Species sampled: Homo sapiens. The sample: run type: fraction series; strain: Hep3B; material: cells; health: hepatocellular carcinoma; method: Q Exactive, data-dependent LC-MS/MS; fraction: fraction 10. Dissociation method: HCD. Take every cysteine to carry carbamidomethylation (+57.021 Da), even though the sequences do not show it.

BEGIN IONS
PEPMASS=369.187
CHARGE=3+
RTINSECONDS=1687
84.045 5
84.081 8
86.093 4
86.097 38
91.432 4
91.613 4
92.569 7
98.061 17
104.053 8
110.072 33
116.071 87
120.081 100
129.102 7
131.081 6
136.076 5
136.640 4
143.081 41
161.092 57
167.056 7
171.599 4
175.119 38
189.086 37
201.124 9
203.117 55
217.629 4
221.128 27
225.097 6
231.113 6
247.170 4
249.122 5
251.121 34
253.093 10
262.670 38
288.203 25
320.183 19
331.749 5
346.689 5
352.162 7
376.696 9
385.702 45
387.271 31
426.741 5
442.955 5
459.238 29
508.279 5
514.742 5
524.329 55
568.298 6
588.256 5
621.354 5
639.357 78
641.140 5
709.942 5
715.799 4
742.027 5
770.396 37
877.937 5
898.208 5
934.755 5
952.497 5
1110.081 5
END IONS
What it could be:
  STFMDHVLR, 99%
Calculated mass: 1104.5386 Da | Share of listed intensity explained: 65% | Protein: ATP-citrate synthase (ACLY, P53396) | Organism: Homo sapiens | Precursor neutral mass: 1104.539 Da | Order taken from the database: S1-T2
Fragment assignments: immonium L/I (86.097) | immonium M (104.053) | immonium H (110.072) | immonium F (120.081) | a2 (161.092) | y1 (175.119) | b2 (189.086) | internal TF-CO (221.128) | internal DH-CO (225.097) | internal TF-H2O (231.113) | internal TF (249.122) | internal DH (253.093) | y4++ (262.670) | y2 (288.203) | y5++ (320.183) | internal DHV (352.162) | y6-H2O++ (376.696) | y6++ (385.702) | y3 (387.271) | y7++ (459.238) | y4 (524.329) | y5-H2O (621.354) | y5 (639.357) | y6 (770.396)